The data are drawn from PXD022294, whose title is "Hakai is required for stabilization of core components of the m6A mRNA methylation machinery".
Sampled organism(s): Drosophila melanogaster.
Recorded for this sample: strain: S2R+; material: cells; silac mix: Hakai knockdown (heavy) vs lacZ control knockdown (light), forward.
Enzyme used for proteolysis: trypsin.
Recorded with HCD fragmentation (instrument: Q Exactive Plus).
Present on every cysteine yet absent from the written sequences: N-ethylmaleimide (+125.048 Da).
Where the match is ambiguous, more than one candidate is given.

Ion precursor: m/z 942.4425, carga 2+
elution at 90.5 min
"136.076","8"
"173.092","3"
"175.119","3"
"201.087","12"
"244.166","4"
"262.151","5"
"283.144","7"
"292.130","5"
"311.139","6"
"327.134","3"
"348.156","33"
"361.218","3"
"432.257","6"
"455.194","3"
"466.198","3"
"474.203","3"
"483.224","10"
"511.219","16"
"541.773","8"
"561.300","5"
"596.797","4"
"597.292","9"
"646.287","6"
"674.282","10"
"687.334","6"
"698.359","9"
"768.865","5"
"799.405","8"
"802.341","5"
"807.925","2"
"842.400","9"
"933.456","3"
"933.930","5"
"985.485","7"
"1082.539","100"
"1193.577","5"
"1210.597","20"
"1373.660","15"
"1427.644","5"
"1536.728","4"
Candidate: AEFYYQPWTHEAVSR
Certainty: 99%
Modifications: none; Elemental formula: C88H118N22O25; Theoretical neutral mass: 1882.8638 Da; Precursor error: +3.5 ppm; Cleavages seen: 13 of 14; Species: Drosophila melanogaster; Residues the ladder does not order: A1-E2
Fragment ions: 136.076 -> imm Y, 173.092 -> a2, 175.119 -> y1, 201.087 -> b2, 262.151 -> y2, 283.144 -> internal-FY-CO, 292.130 -> internal-YQ, 311.139 -> internal-FY, 327.134 -> internal-YY, 348.156 -> b3, 361.218 -> y3, 432.257 -> y4, 455.194 -> internal-YYQ, 474.203 -> internal-FYY, 483.224 -> a4, 511.219 -> b4, 541.773 -> y9++, 561.300 -> y5, 596.797 -> y10-H2O++, 597.292 -> y10-NH3++, 646.287 -> a5, 674.282 -> b5, 687.334 -> y11++, 698.359 -> y6, 768.865 -> y12++, 799.405 -> y7, 802.341 -> b6, 842.400 -> y13++, 933.930 -> precursor-NH3++, 985.485 -> y8, 1082.539 -> y9, 1193.577 -> y10-NH3, 1210.597 -> y10, 1373.660 -> y11, 1536.728 -> y12